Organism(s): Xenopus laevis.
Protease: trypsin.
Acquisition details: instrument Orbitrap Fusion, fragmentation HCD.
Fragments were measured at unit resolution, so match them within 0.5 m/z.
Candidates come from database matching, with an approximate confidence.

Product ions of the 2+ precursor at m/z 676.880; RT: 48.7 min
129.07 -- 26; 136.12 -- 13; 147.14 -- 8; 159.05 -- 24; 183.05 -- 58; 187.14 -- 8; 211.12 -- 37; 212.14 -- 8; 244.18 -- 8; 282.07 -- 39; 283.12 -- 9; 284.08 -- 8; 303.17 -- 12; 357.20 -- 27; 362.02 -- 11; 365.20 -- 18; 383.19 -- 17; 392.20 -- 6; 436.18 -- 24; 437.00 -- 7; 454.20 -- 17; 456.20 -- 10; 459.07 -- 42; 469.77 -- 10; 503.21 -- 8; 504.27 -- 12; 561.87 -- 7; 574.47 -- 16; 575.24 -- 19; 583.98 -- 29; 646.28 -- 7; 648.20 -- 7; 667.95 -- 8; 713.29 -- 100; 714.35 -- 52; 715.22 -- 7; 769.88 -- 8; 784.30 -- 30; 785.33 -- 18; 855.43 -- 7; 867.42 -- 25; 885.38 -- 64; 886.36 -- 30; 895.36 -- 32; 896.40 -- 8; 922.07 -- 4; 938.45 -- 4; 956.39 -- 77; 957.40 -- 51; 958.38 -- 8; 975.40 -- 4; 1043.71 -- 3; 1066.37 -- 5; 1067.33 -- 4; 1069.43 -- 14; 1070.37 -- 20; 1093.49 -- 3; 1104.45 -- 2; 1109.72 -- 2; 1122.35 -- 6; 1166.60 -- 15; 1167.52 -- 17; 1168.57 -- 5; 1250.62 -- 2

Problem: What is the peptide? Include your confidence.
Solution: SVPLATAPIAEQR
Match confidence: 99%
Also possible: none in contention

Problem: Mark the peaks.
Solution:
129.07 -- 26 none; 136.12 -- 13 none; 147.14 -- 8 none; 159.05 -- 24 a2; 183.05 -- 58 none; 187.14 -- 8 b2; 211.12 -- 37 none; 212.14 -- 8 none; 244.18 -- 8 none; 282.07 -- 39 none; 283.12 -- 9 none; 284.08 -- 8 none; 303.17 -- 12 y2; 357.20 -- 27 y6++; 362.02 -- 11 none; 365.20 -- 18 none; 383.19 -- 17 none; 392.20 -- 6 none; 436.18 -- 24 none; 437.00 -- 7 none; 454.20 -- 17 none; 456.20 -- 10 none; 459.07 -- 42 none; 469.77 -- 10 y9-H2O++; 503.21 -- 8 y4; 504.27 -- 12 none; 561.87 -- 7 none; 574.47 -- 16 none; 575.24 -- 19 none; 583.98 -- 29 y11++; 646.28 -- 7 none; 648.20 -- 7 none; 667.95 -- 8 precursor-H2O++; 713.29 -- 100 y6; 714.35 -- 52 y6 isotope; 715.22 -- 7 none; 769.88 -- 8 none; 784.30 -- 30 y7; 785.33 -- 18 y7 isotope; 855.43 -- 7 none; 867.42 -- 25 y8-H2O; 885.38 -- 64 y8; 886.36 -- 30 y8 isotope; 895.36 -- 32 none; 896.40 -- 8 none; 922.07 -- 4 none; 938.45 -- 4 y9-H2O; 956.39 -- 77 y9; 957.40 -- 51 y9 isotope; 958.38 -- 8 none; 975.40 -- 4 none; 1043.71 -- 3 none; 1066.37 -- 5 none; 1067.33 -- 4 none; 1069.43 -- 14 y10; 1070.37 -- 20 none; 1093.49 -- 3 none; 1104.45 -- 2 none; 1109.72 -- 2 none; 1122.35 -- 6 none; 1166.60 -- 15 y11; 1167.52 -- 17 none; 1168.57 -- 5 none; 1250.62 -- 2 none